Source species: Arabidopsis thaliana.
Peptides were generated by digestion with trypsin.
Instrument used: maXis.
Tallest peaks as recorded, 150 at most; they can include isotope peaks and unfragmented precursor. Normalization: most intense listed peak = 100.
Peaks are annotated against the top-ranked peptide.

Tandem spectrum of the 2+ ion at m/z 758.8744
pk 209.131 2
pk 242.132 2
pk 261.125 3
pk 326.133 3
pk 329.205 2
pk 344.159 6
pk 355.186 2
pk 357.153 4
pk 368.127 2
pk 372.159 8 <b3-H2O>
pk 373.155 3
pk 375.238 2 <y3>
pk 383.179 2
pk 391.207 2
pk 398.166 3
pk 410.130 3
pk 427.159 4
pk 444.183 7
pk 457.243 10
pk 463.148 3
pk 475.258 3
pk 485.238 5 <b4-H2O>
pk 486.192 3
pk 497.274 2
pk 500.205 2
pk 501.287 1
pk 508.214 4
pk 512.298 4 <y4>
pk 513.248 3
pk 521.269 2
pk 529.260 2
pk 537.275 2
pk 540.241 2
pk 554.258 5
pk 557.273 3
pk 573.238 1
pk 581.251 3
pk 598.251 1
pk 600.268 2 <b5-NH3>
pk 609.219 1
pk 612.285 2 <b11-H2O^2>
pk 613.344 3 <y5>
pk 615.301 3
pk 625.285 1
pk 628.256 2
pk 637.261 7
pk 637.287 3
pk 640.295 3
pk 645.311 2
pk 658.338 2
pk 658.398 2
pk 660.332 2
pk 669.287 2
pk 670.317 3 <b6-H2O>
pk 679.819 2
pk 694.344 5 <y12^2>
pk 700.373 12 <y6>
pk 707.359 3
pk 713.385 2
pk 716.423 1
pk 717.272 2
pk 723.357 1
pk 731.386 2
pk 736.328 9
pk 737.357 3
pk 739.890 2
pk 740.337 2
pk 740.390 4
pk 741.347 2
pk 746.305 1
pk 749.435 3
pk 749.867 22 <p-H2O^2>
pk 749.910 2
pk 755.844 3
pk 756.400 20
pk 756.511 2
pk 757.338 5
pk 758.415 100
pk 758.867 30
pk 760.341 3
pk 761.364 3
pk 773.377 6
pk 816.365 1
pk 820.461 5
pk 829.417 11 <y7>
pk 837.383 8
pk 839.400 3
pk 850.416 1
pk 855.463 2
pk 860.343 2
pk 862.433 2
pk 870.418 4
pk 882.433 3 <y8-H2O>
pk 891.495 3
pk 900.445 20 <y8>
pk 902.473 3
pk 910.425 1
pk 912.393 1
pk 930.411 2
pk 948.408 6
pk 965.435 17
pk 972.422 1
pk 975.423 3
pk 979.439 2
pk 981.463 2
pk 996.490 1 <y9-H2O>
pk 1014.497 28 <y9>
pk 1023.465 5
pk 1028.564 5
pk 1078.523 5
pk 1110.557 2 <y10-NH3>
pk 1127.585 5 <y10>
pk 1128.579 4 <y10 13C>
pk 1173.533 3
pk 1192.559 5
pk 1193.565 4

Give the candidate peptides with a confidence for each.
{"EPYLNAESTHVTR": "99%"}

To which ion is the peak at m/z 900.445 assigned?
The signal at m/z 900.445 is annotated y8: the last 8 residues (AESTHVTR), charge 1+.

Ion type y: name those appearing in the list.
y3, y4, y5, y6, y7, y8, y9, y10 and y12.